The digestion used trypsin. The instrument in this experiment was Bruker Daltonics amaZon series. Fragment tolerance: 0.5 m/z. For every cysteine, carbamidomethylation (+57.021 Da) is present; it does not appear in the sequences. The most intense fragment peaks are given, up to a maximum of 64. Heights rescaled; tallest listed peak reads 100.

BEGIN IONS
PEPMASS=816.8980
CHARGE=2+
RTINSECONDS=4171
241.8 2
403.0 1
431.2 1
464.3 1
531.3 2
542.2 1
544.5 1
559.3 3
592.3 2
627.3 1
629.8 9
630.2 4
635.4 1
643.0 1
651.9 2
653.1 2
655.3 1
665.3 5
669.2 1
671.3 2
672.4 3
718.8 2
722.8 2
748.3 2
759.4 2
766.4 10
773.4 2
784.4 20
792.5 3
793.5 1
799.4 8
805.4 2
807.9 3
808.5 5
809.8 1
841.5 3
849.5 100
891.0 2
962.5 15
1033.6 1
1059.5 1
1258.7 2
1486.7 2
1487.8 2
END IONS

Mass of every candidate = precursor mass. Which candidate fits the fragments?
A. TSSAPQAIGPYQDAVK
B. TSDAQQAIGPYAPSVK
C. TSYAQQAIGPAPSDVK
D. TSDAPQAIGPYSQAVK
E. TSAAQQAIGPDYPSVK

Best fit: D

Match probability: 99%
Fragment ions: 792.5 is y7 | 849.5 is y8 | 962.5 is y9 | 1258.7 is y12 | 629.8 is y12++ | 665.3 is y13++ | 722.8 is y14++ | 671.3 is b7 | 784.4 is b8 | 841.5 is b9 | 1486.7 is b15 | 766.4 is y15++ or b8-H2O | 807.9 is precursor-H2O++ | 793.5 is y7 isotope | 1487.8 is b15 isotope